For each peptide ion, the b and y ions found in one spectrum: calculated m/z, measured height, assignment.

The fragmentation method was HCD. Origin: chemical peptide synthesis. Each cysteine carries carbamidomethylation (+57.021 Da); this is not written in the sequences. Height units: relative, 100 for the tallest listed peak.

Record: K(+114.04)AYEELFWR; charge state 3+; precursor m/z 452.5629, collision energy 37
508.267	100 <y3>
175.119	85 <y1>
361.198	53 <y2>
621.351	34 <y4>
477.246	25 <b3>
314.182	19 <b2>
879.436	14 <y6>
750.393	13 <y5>
735.331	12 <b5>
606.288	11 <b4>

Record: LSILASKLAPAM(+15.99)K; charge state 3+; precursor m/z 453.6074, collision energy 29
623.365	100 <y12++>
462.238	84 <y4>
523.307	80 <y10++>
201.123	73 <b2>
466.765	51 <y9++>
579.849	46 <y11++>
646.359	39 <y6>
533.275	36 <y5>
932.523	34 <y9>
861.486	31 <y8>
147.113	26 <y1>
314.207	25 <b3>
431.247	22 <y8++>
294.148	20 <y2>
1045.607	13 <y10>
231.623	12 <y4++>
713.456	12 <b7>
774.454	12 <y7>
387.731	8 <y7++>
365.185	3 <y3>
826.540	3 <b8>

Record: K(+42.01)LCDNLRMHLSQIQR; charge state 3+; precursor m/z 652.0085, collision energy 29
835.914	100 <y13++>
892.456	32 <y14++>
755.899	17 <y12++>
698.385	14 <y11++>
631.352	13 <y5>
284.197	12 <b2>
744.436	10 <y6>
605.795	7 <b9++>
175.119	5 <y1>
444.228	4 <b3>
471.745	4 <b7++>
584.822	4 <y9++>
662.337	3 <b10++>
1012.536	2 <y8>
441.251	1 <y7++>
544.320	1 <y4>
881.495	1 <y7>
1073.523	1 <b8>

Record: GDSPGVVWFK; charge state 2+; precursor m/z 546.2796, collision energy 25
416.739	100 <y7++>
460.255	42 <y8++>
832.472	36 <y7>
735.419	26 <y6>
579.329	22 <y4>
480.261	14 <y3>
260.088	12 <b3>
173.056	8 <b2>
294.181	8 <y2>
147.113	7 <y1>
678.397	7 <y5>
919.504	7 <y8>
513.230	3 <b6>
612.299	2 <b7>
798.378	1 <b8>

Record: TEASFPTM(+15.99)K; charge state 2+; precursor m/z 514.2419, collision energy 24
797.386	100 <y7>
231.098	79 <b2>
492.249	37 <y4>
726.349	33 <y6>
302.135	18 <b3>
639.317	17 <y5>
389.167	6 <b4>
926.429	3 <y8>
147.113	2 <y1>
294.148	2 <y2>
395.196	2 <y3>
399.197	2 <y7++>
536.235	2 <b5>
463.718	1 <y8++>